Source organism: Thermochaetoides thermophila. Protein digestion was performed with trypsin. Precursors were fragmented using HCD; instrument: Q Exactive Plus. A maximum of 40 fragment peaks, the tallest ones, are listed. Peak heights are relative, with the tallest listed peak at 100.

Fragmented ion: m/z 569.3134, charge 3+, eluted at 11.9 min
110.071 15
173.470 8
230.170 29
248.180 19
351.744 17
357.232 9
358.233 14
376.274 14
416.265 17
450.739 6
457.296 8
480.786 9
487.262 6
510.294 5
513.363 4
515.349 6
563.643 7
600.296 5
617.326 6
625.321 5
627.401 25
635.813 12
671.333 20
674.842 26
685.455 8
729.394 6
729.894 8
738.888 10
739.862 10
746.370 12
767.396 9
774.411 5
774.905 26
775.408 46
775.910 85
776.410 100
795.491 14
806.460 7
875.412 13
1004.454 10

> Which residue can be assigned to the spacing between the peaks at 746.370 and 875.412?
gap=129.042; residue=glutamate (E); residue mass=129.043

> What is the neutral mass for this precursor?
By the relation M = (m/z − 1.00728) × 3, M is 1704.918 Da.

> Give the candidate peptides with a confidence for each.
[TMT6plex]-QVC[Carbamidomethyl]EEEGLRK[TMT6plex] (99%)

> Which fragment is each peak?
230.170 (cleaved tag), 351.744 (y4²⁺), 376.274 (y1), 416.265 (y5²⁺), 457.296 (b2), 480.786 (y6²⁺), 515.349 (y2-NH3), 563.643 (p-NH3³⁺), 600.296 (b3-NH3), 617.326 (b3), 625.321 (y8²⁺), 685.455 (y4-NH3), 746.370 (b4), 875.412 (b5), 1004.454 (b6)

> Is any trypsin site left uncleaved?
Cleavage did not occur after R9; the total is 1.